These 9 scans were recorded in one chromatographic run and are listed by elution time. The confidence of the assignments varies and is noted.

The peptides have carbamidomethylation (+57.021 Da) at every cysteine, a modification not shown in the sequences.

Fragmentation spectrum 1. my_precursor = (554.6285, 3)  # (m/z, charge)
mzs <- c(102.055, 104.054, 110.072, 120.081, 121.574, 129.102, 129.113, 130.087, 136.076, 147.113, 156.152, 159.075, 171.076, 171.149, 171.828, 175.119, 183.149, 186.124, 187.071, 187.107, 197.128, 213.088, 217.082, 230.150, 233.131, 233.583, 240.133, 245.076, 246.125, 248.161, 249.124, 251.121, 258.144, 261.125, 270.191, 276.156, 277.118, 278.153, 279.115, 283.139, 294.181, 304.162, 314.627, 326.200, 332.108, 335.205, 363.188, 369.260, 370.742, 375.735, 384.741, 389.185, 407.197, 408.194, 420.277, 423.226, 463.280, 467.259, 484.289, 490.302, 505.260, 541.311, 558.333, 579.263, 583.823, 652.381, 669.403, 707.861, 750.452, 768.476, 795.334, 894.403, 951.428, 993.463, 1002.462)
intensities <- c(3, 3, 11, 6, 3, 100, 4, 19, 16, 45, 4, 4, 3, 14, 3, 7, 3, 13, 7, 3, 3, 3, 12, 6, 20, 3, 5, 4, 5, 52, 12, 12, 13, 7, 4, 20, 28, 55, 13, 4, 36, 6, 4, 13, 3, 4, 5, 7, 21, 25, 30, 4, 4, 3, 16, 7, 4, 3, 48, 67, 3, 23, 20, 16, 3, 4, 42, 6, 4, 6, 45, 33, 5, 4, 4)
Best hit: RIVDGKVVSETN[Deamidated]DTK
Est. probability: 0.98
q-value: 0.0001
Source protein: Keratin, type I cytoskeletal 18 (KRT18, P05783)
Ions assigned:
y1	147.11
y2	248.16
y3	363.19
y5	579.26
y7	795.33
y8	894.40
y9	993.46
b2	270.19
b3	369.26
b4	484.29
b5	541.31
b6	669.40
b6++	335.21
b7	768.48
b7++	384.74
b13++	707.86
y1-H2O	129.10
y1-NH3	130.09
y2-H2O	230.15
b4-NH3	467.26
b6-NH3	652.38
b6-H2O++	326.20
b7-H2O	750.45
b7-H2O++	375.74
b11-H2O++	583.82
a1	129.11
internal GK	186.12
internal VS	187.11
internal SE	217.08
internal TN[Deamidated]D	332.11
immonium E	102.06

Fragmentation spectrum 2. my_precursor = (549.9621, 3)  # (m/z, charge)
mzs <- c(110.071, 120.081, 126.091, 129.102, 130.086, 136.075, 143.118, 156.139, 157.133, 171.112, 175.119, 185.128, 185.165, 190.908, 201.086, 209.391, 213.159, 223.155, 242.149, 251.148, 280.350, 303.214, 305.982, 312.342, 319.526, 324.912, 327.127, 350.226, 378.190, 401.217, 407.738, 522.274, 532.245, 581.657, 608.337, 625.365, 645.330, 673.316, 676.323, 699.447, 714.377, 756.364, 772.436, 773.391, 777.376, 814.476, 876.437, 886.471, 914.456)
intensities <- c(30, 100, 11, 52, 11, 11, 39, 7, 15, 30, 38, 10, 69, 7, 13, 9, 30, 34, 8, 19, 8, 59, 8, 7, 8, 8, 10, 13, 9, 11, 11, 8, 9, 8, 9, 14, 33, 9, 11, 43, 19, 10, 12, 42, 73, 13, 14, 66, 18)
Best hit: [Acetyl]-KGVAINFVTEEDKR
Est. probability: 0.25
Ions assigned:
y1	175.12
y2	303.21
y5	676.32
y6	777.38
y7	876.44
b1	171.11
b6	625.37
b7	772.44
y3-NH3	401.22
b6-NH3	608.34
a1	143.12
immonium F	120.08

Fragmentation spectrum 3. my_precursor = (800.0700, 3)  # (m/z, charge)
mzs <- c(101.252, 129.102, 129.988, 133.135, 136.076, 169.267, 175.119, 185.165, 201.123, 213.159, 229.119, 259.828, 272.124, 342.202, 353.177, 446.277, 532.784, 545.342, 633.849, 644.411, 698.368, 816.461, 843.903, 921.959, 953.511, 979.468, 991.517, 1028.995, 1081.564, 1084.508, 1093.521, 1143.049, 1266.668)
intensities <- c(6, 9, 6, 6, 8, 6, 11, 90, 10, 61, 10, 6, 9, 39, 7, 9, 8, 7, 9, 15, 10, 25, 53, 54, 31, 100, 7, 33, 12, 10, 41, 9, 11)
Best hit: IVEVN[Deamidated]GVCMEGKQHGDVVSAIR
Est. probability: 0.99
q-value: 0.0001
Source protein: Na(+)/H(+) exchange regulatory cofactor NHE-RF1 (NHERF1, O14745)
Ions assigned:
y1	175.12
y4	446.28
y5	545.34
y6	644.41
y8	816.46
y9	953.51
y10	1081.56
y12	1266.67
y12++	633.85
y13++	698.37
y15++	843.90
y17++	921.96
y18++	979.47
y19++	1029.00
y20++	1093.52
y21++	1143.05
b2	213.16
b3	342.20
y10-NH3++	532.78
y20-H2O++	1084.51
a2	185.17
internal VE-CO	201.12
internal VE	229.12
internal VN[Deamidated]G	272.12

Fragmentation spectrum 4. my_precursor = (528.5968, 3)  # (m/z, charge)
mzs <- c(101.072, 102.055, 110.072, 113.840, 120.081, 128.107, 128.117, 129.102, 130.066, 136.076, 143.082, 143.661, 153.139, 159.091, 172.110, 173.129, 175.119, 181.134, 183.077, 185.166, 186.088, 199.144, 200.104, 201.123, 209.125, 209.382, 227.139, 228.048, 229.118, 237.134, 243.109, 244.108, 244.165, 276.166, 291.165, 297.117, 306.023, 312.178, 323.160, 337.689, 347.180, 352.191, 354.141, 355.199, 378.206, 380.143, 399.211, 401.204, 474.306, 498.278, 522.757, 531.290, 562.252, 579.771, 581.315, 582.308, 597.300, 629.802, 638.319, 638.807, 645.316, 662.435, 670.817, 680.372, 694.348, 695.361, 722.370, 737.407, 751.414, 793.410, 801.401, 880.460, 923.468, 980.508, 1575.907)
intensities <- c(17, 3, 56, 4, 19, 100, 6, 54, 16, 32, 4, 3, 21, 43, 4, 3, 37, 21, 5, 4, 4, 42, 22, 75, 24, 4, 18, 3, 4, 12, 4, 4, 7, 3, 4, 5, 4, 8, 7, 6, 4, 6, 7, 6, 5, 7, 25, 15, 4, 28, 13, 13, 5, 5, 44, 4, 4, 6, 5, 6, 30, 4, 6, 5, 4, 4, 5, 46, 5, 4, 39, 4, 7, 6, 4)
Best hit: [Acetyl]-LAQANGWGVM[Oxidation]VSHR
Est. probability: 0.85
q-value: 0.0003
Source protein: Alpha-enolase (ENO1, P06733)
Ions assigned:
y1	175.12
y2	312.18
y3	399.21
y4	498.28
y5	645.32
y5++	323.16
y7	801.40
y7++	401.20
y9++	522.76
y10++	579.77
b2	227.14
b3	355.20
b6	597.30
y5-CH4SO	581.32
y7-CH4SO	737.41
y9-CH4SO	980.51
y12-NH3++	670.82
b2-H2O	209.13
a1	128.11
a2	199.14
internal AQ-CO	172.11
internal AN	186.09
internal AQ	200.10
internal ANG	243.11
internal GW	244.11
immonium Q	101.07
immonium H	110.07
immonium W	159.09

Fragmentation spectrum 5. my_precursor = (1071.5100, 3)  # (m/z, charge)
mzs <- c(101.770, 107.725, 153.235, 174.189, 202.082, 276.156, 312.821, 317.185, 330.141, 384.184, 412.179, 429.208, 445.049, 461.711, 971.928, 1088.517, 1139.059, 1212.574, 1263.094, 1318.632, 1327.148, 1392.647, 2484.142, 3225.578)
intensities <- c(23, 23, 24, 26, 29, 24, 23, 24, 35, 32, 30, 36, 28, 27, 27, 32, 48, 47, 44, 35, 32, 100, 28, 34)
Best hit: AGSNVMQTFTFYASEDKLEN[Deamidated]RGNYVLEK
Est. probability: 0.40
Could also be: AGSNVMQTFTFYASEDKLENRGN[Deamidated]YVLEK (0.40)
The peaks do not settle the modification site.
Ions assigned for the leading candidate:
y2	276.16
y18++	1088.52
y19++	1139.06
y20++	1212.57
y21++	1263.09
y22++	1327.15
y23++	1392.65
b4	330.14
b5	429.21
y5-H2O++	317.19
y22-NH3++	1318.63
b5-NH3	412.18
internal SN	202.08

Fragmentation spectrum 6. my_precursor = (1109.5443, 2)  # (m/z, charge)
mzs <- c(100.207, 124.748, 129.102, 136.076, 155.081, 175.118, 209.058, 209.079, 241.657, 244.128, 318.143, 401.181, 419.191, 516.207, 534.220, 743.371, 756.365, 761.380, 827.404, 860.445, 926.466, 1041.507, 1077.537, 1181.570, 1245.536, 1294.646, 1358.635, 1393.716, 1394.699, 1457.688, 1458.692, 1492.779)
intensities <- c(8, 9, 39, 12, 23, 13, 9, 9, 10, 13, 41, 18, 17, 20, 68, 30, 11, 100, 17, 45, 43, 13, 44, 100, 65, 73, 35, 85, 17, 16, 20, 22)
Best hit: [Delta:H(2)C(2)]-AGYTDKVVIGM[Oxidation]DVAASEFFR
Est. probability: 0.90
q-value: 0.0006
Source protein: Alpha-enolase (ENO1, P06733)
Ions assigned:
y1	175.12
y6	756.37
y7	827.40
y8	926.47
y9	1041.51
y11	1245.54
y12	1358.64
y13	1457.69
b2	155.08
b3	318.14
b4	419.19
b5	534.22
b7	761.38
b8	860.45
y14-CH4SO	1492.78
b4-H2O	401.18
b5-H2O	516.21
b7-H2O	743.37
parent-CH4SO++	1077.54
internal DK	244.13
immonium Y	136.08
y13 M+1	1458.69

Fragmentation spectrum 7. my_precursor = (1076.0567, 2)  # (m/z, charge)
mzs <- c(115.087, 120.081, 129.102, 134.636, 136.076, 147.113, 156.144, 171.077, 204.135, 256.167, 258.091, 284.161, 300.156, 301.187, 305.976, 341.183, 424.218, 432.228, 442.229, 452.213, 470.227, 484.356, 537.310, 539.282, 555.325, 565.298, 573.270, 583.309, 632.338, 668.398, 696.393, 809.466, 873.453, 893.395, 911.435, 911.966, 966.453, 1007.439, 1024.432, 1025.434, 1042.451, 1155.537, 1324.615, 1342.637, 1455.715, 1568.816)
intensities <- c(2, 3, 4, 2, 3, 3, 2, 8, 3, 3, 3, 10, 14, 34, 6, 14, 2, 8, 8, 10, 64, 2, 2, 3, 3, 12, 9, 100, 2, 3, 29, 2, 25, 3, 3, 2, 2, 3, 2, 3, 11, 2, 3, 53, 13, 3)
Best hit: [Delta:H(2)C(2)]-SGLGELILPENEPGSSIMPGK
Est. probability: 0.90
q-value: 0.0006
Source protein: Fumarate hydratase, mitochondrial (FH, P07954)
Ions assigned:
y1	147.11
y2	204.14
y3	301.19
y4	432.23
y6	632.34
y9	873.45
y13	1342.64
y14	1455.72
b2	171.08
b3	284.16
b4	341.18
b5	470.23
b6	583.31
b7	696.39
y1-H2O	129.10
y13-H2O	1324.62
b5-H2O	452.21
b6-H2O	565.30
a3	256.17
a5	442.23
a7	668.40
internal LGE	300.16
internal PGSSIM	573.27

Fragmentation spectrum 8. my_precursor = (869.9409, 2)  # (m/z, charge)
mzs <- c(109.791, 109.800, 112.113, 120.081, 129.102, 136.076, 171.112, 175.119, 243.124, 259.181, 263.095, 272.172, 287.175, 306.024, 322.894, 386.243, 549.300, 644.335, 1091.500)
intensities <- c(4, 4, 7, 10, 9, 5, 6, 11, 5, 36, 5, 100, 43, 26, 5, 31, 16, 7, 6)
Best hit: [Delta:H(2)C(2)]-FLVYVANFDEKDPR
Est. probability: 0.85
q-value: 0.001
Source protein: Rab GDP dissociation inhibitor beta (GDI2, P50395)
Ions assigned:
y1	175.12
y2	272.17
y5	644.34
y9	1091.50
b2	287.18
b3	386.24
b4	549.30
a2	259.18
internal VA	171.11
immonium F	120.08
immonium Y	136.08

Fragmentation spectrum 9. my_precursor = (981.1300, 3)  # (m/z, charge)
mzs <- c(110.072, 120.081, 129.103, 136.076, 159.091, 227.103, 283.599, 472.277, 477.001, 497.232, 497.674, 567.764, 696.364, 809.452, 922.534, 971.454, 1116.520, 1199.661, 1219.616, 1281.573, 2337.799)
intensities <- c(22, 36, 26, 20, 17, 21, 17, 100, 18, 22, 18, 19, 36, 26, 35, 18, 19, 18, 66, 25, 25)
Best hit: TM[Oxidation]ETLHLEYFEEAMNYLLSHPEVK with an M+1 precursor
Est. probability: 0.85
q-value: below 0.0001
Source protein: Acyl-coenzyme A thioesterase 2, mitochondrial (ACOT2, P49753)
Ions assigned:
y4	472.28
y6	696.36
y7	809.45
y8	922.53
y10	1199.66
b8	971.45
b9++	567.76
b10	1281.57
y1-H2O	129.10
b9-H2O	1116.52
internal PE	227.10
immonium H	110.07
immonium F	120.08
immonium Y	136.08

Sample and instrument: Origin (species): Homo sapiens. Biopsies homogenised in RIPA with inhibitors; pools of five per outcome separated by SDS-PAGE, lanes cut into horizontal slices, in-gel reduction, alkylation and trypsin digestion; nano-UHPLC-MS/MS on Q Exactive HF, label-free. Enzymatic digestion was performed using trypsin. For these measurements the instrument was Q Exactive HF.